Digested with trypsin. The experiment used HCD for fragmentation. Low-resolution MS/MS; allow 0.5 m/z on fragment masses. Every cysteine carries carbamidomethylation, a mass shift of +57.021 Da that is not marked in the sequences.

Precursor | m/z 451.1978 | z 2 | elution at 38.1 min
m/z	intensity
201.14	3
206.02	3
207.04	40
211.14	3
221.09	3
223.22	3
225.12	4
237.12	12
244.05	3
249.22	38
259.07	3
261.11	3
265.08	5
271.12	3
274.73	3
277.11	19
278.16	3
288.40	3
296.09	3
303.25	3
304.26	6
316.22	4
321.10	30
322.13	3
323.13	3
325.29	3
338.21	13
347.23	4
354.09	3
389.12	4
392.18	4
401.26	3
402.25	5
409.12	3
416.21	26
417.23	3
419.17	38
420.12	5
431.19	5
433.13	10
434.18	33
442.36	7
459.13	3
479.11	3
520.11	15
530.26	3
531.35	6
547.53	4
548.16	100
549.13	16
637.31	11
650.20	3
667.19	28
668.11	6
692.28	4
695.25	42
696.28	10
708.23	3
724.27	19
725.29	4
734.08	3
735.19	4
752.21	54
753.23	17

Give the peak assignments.
207.04  y(2) +GM
354.09  y(3) +F
304.26  b(2) +RF
419.17  b(3) +D
548.16  b(4) +E
695.25  b(5) +F
752.21  b(6) +G
530.26  b(4)-H2O
724.27  a(6)
420.12  b(3) isotope
549.13  b(4) isotope
696.28  b(5) isotope
753.23  b(6) isotope

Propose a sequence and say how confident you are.
RFDEFGM (99%)

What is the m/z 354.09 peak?
It is y(3) at m/z 354.09: the last 3 residues (FGM), charge 1+.